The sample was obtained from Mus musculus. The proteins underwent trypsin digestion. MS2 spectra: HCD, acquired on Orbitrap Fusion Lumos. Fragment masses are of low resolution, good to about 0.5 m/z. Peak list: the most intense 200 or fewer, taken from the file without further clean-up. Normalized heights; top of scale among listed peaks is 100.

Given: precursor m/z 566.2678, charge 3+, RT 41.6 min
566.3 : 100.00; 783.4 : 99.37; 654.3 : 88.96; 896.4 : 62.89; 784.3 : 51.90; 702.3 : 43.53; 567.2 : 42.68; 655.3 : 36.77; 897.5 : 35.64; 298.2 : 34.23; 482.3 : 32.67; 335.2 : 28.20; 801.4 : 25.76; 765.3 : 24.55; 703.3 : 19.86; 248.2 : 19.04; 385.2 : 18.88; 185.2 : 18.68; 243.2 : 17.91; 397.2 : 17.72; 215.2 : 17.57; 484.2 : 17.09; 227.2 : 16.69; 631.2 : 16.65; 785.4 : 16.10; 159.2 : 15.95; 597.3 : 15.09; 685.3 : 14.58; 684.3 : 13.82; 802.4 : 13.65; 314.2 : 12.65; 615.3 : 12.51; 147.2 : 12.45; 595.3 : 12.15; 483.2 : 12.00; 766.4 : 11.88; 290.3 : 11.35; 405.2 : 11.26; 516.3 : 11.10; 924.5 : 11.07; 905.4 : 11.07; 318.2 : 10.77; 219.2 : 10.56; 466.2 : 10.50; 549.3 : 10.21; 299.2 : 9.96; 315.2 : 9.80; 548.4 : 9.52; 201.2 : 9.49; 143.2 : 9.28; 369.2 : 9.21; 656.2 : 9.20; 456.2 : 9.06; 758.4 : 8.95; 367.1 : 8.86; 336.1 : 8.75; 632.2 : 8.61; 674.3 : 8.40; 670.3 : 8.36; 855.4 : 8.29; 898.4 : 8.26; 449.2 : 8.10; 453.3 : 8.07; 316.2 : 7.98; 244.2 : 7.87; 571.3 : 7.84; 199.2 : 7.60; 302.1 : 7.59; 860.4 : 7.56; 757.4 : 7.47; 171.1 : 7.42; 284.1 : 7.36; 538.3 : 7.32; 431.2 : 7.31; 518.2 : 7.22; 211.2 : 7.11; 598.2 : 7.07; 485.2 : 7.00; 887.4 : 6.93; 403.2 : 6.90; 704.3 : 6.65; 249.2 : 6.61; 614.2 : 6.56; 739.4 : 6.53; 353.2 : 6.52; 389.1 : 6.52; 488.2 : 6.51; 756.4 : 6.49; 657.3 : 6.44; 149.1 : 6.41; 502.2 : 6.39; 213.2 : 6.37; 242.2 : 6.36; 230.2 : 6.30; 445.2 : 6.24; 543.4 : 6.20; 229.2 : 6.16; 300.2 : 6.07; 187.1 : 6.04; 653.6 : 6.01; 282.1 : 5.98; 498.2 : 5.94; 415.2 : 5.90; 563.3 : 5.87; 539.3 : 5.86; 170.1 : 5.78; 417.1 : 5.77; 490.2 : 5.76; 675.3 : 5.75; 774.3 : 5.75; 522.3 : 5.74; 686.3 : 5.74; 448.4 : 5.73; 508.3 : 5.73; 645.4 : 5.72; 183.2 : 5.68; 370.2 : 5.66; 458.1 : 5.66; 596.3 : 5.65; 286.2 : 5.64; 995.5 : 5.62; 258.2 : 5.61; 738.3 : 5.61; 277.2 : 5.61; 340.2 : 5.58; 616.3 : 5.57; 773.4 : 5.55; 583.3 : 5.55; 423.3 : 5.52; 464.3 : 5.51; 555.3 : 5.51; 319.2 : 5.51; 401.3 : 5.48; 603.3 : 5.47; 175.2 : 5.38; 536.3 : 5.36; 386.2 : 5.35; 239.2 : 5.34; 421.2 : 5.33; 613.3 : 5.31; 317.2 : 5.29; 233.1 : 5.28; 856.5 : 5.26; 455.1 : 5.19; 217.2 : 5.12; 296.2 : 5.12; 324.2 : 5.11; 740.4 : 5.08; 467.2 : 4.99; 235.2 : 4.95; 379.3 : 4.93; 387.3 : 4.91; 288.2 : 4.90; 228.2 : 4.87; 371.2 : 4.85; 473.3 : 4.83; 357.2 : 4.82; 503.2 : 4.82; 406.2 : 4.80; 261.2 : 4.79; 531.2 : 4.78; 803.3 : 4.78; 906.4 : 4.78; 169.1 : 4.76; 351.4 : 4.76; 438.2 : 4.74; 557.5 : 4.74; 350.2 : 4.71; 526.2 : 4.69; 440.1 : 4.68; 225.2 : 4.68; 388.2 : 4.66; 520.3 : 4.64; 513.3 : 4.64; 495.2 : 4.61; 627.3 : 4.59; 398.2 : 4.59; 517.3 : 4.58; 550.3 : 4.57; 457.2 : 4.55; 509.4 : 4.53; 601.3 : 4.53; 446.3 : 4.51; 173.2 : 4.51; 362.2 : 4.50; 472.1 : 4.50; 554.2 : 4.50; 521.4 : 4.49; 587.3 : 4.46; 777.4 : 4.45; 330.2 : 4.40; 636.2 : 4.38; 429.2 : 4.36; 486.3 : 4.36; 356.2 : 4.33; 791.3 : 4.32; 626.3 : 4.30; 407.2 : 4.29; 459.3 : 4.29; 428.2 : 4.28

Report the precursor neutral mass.
From (m/z − 1.00728) × 3 we get 1695.782 Da.

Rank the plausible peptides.
WMSPEAVLEGDFSTK
Certainty: high, 99%

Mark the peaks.
147.2 is y1, 248.2 is y2, 318.2 is b2 or y3-NH3, 335.2 is y3, 405.2 is b3, 482.3 is y4, 483.2 is y4+i, 484.2 is b4-H2O, 485.2 is b4-H2O+i, 502.2 is b4, 597.3 is y5, 631.2 is b5, 632.2 is b5+i, 654.3 is y6, 655.3 is y6+i, 674.3 is a6, 684.3 is b6-H2O, 702.3 is b6, 703.3 is b6+i, 783.4 is y7, 784.3 is y7+i, 801.4 is b7, 802.4 is b7+i, 896.4 is y8, 897.5 is y8+i, 995.5 is y9

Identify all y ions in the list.
y1, y2, y3, y4, y5, y6, y7, y8 and y9.

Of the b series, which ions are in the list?
b3, b4, b5, b6 and b7.